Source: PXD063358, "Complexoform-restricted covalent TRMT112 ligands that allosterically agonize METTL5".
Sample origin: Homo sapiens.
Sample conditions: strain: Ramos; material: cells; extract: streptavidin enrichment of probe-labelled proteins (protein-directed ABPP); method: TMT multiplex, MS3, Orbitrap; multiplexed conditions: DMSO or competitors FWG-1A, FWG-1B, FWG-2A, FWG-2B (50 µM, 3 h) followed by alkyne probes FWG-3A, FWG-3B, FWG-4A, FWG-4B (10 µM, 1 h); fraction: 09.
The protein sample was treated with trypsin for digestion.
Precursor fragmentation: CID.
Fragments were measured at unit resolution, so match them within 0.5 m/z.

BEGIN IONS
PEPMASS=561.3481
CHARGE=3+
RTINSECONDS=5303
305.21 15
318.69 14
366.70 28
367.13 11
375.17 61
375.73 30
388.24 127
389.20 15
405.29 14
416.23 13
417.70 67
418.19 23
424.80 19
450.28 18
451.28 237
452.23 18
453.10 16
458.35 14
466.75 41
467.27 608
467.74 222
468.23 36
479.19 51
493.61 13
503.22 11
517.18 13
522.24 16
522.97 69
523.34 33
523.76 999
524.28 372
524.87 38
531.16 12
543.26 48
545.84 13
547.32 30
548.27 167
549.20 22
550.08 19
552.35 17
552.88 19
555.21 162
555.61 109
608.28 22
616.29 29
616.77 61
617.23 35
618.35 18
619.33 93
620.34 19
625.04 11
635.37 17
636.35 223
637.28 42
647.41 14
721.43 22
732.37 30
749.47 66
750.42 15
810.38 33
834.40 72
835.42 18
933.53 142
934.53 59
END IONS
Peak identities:
- 451.28: y(1) +K[+304.2071]
- 636.35: y(3) +AN
- 749.47: y(4) +L
- 375.17: y(4)^2
- 721.43: b(4)
- 834.40: b(5) +I
- 417.70: b(5)^2
- 933.53: b(6) +V
- 467.27: b(6)^2
- 523.76: b(7)^2 +L
- 616.29: b(9)^2 +AN
- 547.32: y(2)-18
- 548.27: y(2)-17
- 619.33: y(3)-17
- 555.21: prec-18^3
- 452.23: y(1) 13C
- 549.20: y(2)-17 13C
- 620.34: y(3)-17 13C
- 637.28: y(3) 13C
- 750.42: y(4) 13C
- 835.42: b(5) 13C
- 934.53: b(6) 13C
Possible sequences: {"[+304.2071]-STLDIVLANK[+304.2071]": "99%"}
Modified residues: a TMTpro tag on the N-terminus and a TMTpro tag on K10
Chemical formula: C63[13C]14H134N14[15N]4O22
Calculated mass: 1681.0271 Da
Precursor mass error: -2.8 ppm
Protein's organism: Homo sapiens